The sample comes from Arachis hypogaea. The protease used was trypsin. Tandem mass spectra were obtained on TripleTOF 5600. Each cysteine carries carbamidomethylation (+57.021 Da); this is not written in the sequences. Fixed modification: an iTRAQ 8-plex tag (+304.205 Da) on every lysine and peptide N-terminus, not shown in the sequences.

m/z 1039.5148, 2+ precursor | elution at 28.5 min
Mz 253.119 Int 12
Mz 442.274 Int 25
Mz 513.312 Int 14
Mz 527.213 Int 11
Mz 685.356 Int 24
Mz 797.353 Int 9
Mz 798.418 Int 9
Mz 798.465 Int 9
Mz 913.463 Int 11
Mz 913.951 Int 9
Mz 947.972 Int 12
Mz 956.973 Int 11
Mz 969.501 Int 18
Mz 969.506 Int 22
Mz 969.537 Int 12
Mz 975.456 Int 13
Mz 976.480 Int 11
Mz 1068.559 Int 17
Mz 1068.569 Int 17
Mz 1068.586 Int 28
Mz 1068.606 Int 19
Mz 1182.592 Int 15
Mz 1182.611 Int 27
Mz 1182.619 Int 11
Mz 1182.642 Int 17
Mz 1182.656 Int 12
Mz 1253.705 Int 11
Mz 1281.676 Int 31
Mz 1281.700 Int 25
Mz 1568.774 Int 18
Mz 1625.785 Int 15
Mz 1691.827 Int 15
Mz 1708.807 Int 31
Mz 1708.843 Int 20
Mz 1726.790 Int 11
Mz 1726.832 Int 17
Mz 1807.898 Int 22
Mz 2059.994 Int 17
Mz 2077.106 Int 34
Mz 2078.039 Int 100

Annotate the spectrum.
[(1708.807, "b15-H2O"), (1281.676, "b10"), (442.274, "b1"), (685.356, "b4"), (1807.898, "b16-H2O"), (969.506, "b7"), (1568.774, "b13"), (1068.569, "b8"), (1726.832, "b15"), (1625.785, "b14"), (513.312, "b2"), (253.119, "y2"), (947.972, "b17-H2O^2"), (1182.619, "b9"), (956.973, "b17^2"), (913.463, "b16^2")]

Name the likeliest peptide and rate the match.
HAGDLGNVNVGDDGTVSF
Estimated confidence: 99%
Other contenders: none